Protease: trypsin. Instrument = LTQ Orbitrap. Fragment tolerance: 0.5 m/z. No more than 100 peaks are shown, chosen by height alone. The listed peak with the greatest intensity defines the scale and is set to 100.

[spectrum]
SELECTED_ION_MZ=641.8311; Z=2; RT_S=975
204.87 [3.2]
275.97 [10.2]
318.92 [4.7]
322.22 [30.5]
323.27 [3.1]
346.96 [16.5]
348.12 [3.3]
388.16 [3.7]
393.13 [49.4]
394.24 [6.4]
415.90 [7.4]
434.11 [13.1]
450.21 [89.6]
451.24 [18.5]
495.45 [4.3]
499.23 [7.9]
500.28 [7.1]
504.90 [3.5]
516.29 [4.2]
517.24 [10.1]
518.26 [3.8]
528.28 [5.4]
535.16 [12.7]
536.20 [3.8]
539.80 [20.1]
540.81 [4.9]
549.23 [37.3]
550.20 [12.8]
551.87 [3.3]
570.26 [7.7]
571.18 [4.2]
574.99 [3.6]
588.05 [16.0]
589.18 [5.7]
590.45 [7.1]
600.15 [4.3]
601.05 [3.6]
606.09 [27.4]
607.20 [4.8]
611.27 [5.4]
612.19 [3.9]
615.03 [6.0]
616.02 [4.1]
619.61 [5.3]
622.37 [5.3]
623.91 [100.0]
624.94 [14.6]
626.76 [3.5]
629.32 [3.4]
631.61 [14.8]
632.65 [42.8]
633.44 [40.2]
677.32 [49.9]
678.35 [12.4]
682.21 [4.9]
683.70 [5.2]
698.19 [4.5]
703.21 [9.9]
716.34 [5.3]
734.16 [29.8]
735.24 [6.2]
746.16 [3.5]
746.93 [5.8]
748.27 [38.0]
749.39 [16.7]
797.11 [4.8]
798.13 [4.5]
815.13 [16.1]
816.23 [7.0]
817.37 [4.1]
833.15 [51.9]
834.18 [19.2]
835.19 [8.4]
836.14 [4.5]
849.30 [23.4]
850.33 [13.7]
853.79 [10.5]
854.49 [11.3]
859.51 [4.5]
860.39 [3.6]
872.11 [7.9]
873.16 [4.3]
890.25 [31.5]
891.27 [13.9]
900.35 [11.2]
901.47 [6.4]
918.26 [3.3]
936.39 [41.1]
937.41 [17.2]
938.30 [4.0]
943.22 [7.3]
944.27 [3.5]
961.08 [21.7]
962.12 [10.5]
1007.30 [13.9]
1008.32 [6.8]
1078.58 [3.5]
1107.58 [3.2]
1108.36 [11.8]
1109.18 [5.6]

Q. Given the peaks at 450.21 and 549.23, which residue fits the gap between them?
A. The two peaks differ by 99.02; this matches valine (V), residue mass 99.07.

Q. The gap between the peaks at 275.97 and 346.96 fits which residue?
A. Subtraction gives 70.99, which matches the residue mass of alanine (A) (71.04).

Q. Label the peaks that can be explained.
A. y2 +FR at 322.22, y3 +A at 393.13, y4 +G at 450.21, y5 +V at 549.23, y6 +Q at 677.32, y7 +A at 748.27, y8 +T at 849.30, y9 +S at 936.39, y10 +A at 1007.30, y11(2+) +A at 539.80, b2 +GF at 204.87, b3 +A at 275.97, b4 +A at 346.96, b5 +S at 434.11, b6 +T at 535.16, b7 +A at 606.09, b8 +Q at 734.16, b9 +V at 833.15, b10 +G at 890.25, b12 +AF at 1108.36, y9-H2O at 918.26, b6-H2O at 517.24, b7-H2O at 588.05, b8-H2O at 716.34, b9-H2O at 815.13, prec-H2O(2+) at 632.65, y3 M+1 at 394.24, y4 M+1 at 451.24, b6-H2O M+1 at 518.26, b6 M+1 at 536.20, y5 M+1 at 550.20, b7-H2O M+1 at 589.18, b7 M+1 at 607.20, y6 M+1 at 678.35, b8 M+1 at 735.24, y7 M+1 at 749.39, b9 M+1 at 834.18, y8 M+1 at 850.33, b10 M+1 at 891.27, y9 M+1 at 937.41, y10 M+1 at 1008.32, b12 M+1 at 1109.18

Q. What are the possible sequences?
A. GFAASTAQVGAFR 99%

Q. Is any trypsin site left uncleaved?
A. Zero missed sites.